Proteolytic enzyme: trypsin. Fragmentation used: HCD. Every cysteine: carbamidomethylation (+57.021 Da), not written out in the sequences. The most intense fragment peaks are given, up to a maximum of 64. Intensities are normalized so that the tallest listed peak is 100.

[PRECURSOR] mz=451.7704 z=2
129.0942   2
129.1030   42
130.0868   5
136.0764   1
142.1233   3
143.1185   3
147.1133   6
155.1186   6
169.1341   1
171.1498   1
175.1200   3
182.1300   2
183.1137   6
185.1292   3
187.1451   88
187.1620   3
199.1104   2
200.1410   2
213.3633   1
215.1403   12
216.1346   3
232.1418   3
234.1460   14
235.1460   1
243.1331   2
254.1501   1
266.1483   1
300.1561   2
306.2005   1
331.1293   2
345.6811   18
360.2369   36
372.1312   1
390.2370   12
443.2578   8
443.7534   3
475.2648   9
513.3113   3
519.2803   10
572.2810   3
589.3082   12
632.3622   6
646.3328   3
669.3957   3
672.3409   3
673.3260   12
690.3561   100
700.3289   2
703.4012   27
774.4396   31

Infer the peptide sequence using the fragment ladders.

The uncharged mass of the precursor at m/z 451.7704 (2+) is 901.526 Da.

y ions, from the C-terminus, starting at water plus a proton (19.018):
y1 147.1133: +128.0955 = K
y2 234.1460: +87.0327 = S
y? 390.2370: +156.0910 = a mass that would fit R, or G + V
y? 519.2803: +129.0433 = E
y? 632.3622: +113.0819 = L/I
y? 703.4012: +71.0390 = A
y? 774.4396: +71.0384 = A
What remains between the final y ion and the whole peptide (MH+)? 128.09 = K

Starting from a proton (1.007), the b series reads from the N-terminus:
b2 200.1410: +199.1337 = a mass that would fit A + K
b? 513.3113: +313.1703 = a gap of unknown composition
b? 669.3957: +156.0844 = a mass that would fit R, or G + V
MH+ - H2O - last b ion: 215.13 = a mass that would fit K + S

Reading, N- to C-terminus: KAALE{156.0844}SK (unresolved stretches are given as masses). Each L may be isoleucine.

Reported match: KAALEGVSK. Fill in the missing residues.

156.0844 Da is GV, whose residues add up to 156.090.
The peptide's calculated mass is 901.523 Da.

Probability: 0.99
Fragment assignments: 129.1030 -> y1-H2O | 130.0868 -> y1-NH3 | 147.1133 -> y1 | 182.1300 -> b2-H2O | 183.1137 -> b2-NH3 | 200.1410 -> b2 | 216.1346 -> y2-H2O | 234.1460 -> y2 | 254.1501 -> b3-NH3 | 300.1561 -> int LEG | 390.2370 -> y4 | 443.2578 -> prec-NH3++ | 513.3113 -> b5 | 519.2803 -> y5 | 632.3622 -> y6 | 669.3957 -> b7 | 703.4012 -> y7 | 774.4396 -> y8